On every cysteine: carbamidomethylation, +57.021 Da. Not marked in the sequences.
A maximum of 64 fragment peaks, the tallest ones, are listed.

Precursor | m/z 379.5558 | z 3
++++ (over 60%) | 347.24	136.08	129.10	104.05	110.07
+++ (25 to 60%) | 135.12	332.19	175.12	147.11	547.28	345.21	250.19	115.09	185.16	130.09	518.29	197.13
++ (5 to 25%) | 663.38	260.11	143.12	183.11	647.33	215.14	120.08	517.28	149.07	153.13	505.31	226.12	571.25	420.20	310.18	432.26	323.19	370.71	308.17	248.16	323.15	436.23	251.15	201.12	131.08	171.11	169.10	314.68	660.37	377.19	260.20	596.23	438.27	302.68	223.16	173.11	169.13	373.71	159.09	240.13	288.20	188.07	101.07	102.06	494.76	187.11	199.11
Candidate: GQHLPVSAPPK(+6)
Probability correct: 0.99
Modifications: a heavy SILAC label on K11 | Chemical formula: C45[13C]6H83N15O14 | Calculated mass: 1135.6445 Da | Error: +0.9 ppm | Cleavages seen: 6 of 10 | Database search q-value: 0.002 | Protein: Titin (Ttn, A2ASS6) | Precursor neutral mass: 1135.646 Da | Order not shown by the fragments: G1-H3, P5-V6, S7-A8
Fragment matches:
347.24: y3
110.07: imm(H)
135.12: y1-H2O
250.19: y2
153.13: y1
505.31: y5
323.15: b3
436.23: b4
101.07: imm(Q)

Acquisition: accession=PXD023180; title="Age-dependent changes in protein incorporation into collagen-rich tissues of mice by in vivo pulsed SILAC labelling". Taxonomy: Mus musculus. The sample: treatment: pulsed SILAC heavy lysine diet. The peptides come from proteins digested with trypsin. Fragmentation type: HCD.